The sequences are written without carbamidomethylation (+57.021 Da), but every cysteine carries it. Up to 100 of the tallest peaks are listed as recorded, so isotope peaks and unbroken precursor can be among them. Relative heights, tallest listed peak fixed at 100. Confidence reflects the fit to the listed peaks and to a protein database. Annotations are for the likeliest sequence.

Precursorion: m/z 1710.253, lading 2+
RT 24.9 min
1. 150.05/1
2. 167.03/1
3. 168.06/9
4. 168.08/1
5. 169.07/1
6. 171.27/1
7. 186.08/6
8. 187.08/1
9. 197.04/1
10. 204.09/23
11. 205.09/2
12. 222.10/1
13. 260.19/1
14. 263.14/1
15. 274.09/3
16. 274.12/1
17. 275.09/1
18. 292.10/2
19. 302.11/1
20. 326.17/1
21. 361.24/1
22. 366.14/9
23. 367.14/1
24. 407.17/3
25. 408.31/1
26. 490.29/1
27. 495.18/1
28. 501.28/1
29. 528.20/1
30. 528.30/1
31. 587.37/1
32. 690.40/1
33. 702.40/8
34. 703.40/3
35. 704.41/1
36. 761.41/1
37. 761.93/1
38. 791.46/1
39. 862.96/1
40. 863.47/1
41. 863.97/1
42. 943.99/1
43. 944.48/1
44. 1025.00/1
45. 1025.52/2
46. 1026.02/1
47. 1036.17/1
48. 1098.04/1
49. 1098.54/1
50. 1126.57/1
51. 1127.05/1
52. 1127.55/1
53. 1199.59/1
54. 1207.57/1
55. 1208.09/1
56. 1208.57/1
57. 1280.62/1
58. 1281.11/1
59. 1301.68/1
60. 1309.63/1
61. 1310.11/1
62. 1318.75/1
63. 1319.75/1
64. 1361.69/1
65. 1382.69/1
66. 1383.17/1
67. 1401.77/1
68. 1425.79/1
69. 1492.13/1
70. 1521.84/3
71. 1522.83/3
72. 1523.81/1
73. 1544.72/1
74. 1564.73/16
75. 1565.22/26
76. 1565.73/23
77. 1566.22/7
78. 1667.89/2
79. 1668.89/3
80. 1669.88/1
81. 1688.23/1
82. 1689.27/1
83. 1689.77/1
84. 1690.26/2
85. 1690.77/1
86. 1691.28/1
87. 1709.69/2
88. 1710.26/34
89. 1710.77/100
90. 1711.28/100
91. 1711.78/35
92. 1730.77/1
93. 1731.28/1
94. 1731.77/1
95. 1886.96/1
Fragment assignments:
  361.24 y3 +TLK
  490.29 y4 +E
  690.40 y6 +SL
  791.46 y7 +T
  528.30 b4
  168.06 HexNAc-2H2O
  186.08 HexNAc-H2O
  204.09 HexNAc
  274.09 NeuAc-H2O
  292.10 NeuAc
  366.14 HexHexNAc
  528.20 Hex2HexNAc
  761.41 Y1++
  862.96 Y2++
  943.99 Y3++
  1025.00 Y4++
  1318.75 Y0
  1521.84 Y1
  1667.89 Y1+Fuc
  1886.96 Y3
  1710.26 precursor++
  169.07 HexNAc-2H2O 13C
  187.08 HexNAc-H2O 13C
  205.09 HexNAc 13C
  275.09 NeuAc-H2O 13C
  367.14 HexHexNAc 13C
  944.48 Y3++ 13C
  1319.75 Y0 13C
  1522.83 Y1 13C
  1668.89 Y1+Fuc 13C
  1710.77 precursor++ 13C
  1711.28 precursor++ 13C2
  1711.78 precursor++ 13C3
Shortlist: {"KWN[Glycan:HexNAc5Hex4Fuc1NeuAc1]VTSLETLK": "90%"}
Explained intensity: 74%
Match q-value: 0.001
Source protein: Mesothelin (MSLN, Q13421)
Location: 386-396
Species: Homo sapiens
Observed mass: 3418.491 Da

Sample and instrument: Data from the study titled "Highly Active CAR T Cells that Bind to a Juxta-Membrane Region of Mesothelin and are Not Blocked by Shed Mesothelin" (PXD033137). Taxonomy: Homo sapiens. The sample: material: ascites; extract: anti-MSLN affinity-purified shed MSLN, trypsin digest; fraction: fraction 4. Protease: trypsin. Tandem mass spectra were obtained on Orbitrap Fusion.